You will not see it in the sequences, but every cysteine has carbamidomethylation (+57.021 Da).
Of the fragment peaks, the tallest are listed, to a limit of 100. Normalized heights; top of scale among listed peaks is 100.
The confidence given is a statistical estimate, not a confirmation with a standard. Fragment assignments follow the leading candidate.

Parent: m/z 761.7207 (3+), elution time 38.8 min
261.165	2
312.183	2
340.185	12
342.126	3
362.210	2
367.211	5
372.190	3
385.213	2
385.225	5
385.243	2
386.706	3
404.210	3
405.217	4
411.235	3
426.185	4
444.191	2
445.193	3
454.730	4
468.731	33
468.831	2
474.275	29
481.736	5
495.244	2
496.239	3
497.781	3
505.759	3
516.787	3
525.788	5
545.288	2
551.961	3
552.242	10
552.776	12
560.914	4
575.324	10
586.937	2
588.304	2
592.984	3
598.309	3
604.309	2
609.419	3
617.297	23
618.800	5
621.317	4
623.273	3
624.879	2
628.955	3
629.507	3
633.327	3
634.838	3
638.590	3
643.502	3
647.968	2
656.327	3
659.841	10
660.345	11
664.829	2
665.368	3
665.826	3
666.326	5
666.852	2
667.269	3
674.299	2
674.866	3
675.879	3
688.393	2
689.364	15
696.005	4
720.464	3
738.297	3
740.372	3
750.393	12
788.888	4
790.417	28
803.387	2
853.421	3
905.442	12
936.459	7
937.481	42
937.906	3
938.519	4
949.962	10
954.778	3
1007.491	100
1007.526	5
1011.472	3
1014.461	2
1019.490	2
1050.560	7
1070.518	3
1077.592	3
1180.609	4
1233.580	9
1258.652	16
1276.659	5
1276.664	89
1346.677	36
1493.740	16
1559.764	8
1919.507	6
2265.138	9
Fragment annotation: 340.185 int(PEI), 362.210 int(IFT), 367.211 b(3)-H2O, 385.225 b(3), 386.706 y(7)-H2O++, 404.210 b(8)++, 444.191 int(NTPM), 468.731 b(9)++, 474.275 y(4), 495.244 b(10)-H2O++, 516.787 y(9)-H2O++, 525.788 y(9)++, 552.242 int(PGPNGE), 552.776 b(11)++, 575.324 y(5), 588.304 int(PEIFT), 617.297 b(12)++, 664.829 b(13)-H2O++, 689.364 y(6), 750.393 b(7), 788.888 b(15)-H2O++, 790.417 y(7), 905.442 b(17)++, 936.459 b(9), 937.481 y(8), 949.962 y(18)++, 1007.491 b(10), 1019.490 b(19)++, 1050.560 y(9), 1233.580 b(12), 1258.652 y(11)-H2O, 1276.659 y(11), 1346.677 b(13), 1493.740 b(14)
First choice: DLRPGPNGEAPEIFTNTPMVK
Certainty: 99%
Also possible: none found
Modified residues: none; Molecular formula: C100H159N27O32S; Theoretical neutral mass: 2282.1365 Da; Precursor error: +1.6 ppm; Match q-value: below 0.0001; Protein: NADH-quinone oxidoreductase (nuoG, Q57DU5); Location: 69-89; Species: Brucella abortus; Neutral mass: 2282.140 Da; Residues whose order the peaks leave open: D1-R3, P4-N7, P18-M19, V20-K21

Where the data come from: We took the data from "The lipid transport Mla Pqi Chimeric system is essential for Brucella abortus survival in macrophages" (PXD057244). The sample was obtained from Brucella abortus. Experimental condition: material: cell lysate; extract: Strep-tag affinity pull-down of MpcA (MagStrep XT beads). Proteins were cut into peptides with trypsin. Note that the instrument was timsTOF Pro.